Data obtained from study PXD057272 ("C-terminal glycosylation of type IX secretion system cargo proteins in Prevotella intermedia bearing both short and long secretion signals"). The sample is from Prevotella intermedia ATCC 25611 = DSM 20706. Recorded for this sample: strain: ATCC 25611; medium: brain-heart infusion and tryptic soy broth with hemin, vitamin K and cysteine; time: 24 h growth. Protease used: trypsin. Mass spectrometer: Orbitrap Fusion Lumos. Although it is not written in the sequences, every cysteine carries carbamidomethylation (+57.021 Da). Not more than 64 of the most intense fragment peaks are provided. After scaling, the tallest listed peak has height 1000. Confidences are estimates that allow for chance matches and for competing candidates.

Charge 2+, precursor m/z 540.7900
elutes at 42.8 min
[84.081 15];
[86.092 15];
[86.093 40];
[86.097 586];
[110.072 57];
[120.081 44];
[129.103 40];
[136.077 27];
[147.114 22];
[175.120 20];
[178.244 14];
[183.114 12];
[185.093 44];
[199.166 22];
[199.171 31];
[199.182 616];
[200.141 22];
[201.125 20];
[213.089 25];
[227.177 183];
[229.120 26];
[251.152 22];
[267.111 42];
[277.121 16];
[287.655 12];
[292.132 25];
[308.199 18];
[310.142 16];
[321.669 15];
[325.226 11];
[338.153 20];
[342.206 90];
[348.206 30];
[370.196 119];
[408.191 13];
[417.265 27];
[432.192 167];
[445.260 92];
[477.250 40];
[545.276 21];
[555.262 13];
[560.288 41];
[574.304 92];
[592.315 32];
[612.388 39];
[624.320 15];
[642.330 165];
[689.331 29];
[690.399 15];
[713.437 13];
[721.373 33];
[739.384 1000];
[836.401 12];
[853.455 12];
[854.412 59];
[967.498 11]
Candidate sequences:
  LLDPPLHEF (99%)
Modified residues: none
Chemical formula: C52H77N11O14
Share of listed intensity explained: 86%
Bond coverage: 6 of 8
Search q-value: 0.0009
Measured neutral mass: 1079.565 Da
Residues whose order the peaks leave open: H7-F9
Ions assigned: 739.384 [y6+], 199.182 [a2+], 86.097 [immonium L/I], 227.177 [b2+], 432.192 [y3+], 642.330 [y5+], 370.196 [y6++], 574.304 [internal PPLHE], 445.260 [internal PPLH], 342.206 [b3+], 854.412 [y7+], 110.072 [immonium H], 185.093 [internal DP-CO], 120.081 [immonium F], 267.111 [internal HE], 477.250 [internal PLHE], 721.373 [y6-H2O+], 348.206 [internal PLH], 229.120 [internal LD], 213.089 [internal DP], 251.152 [internal LH], 545.276 [y4+], 201.125 [internal LD-CO], 308.199 [internal PPL], 277.121 [y2-H2O+], 310.142 [internal DPP], 321.669 [y5++], 624.320 [y5-H2O+], 836.401 [y7-H2O+], 967.498 [y8+]